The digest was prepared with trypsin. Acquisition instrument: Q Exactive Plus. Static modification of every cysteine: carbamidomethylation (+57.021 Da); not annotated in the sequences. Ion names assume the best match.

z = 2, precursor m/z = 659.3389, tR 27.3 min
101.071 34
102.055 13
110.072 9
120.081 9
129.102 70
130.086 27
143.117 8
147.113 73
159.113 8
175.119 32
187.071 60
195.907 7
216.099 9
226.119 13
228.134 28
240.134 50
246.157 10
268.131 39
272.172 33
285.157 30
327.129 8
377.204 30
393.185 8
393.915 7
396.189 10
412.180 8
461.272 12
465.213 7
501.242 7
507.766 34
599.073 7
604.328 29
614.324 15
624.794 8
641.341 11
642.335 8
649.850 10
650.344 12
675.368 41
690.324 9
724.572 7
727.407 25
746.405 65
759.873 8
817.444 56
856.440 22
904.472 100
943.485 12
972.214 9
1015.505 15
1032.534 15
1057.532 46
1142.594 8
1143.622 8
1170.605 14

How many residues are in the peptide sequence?
The peptide is 13 residues long.

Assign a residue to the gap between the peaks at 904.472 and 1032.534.
Measured gap 128.062 versus residue mass 128.059: a match to glutamine (Q).

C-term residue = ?
The residue is lysine (K).

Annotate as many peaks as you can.
| m/z | ion |
|---|---|
| 147.11 | y1 +K |
| 377.20 | y3 +TE |
| 604.33 | y5 +NI |
| 675.37 | y6 +A |
| 746.41 | y7 +A |
| 817.44 | y8 +A |
| 904.47 | y9 +S |
| 1032.53 | y10 +Q |
| 187.07 | b2 +EG |
| 129.10 | y1-H2O |
| 130.09 | y1-NH3 |
| 1015.51 | y10-NH3 |
| 507.77 | y10-H2O 2+ |
| 1170.61 | y12-H2O |
| 268.13 | b3-H2O |
| 396.19 | b4-H2O |
| 102.06 | a1 |
| 216.10 | int(QS) |
| 228.13 | int(VQ) |
| 285.16 | int(GVQ) |
| 101.07 | immonium Q |

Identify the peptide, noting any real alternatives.
1. EGVQSAAANITEK	very strong

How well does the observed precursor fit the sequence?
With a calculated m/z of 659.3359, the error comes to +4.6 ppm.

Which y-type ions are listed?
y1, y3, y5, y6, y7, y8, y9 and y10.

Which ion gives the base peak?
That's y9 at m/z 904.472, in other words the last 9 residues (SAAANITEK), charge 1+.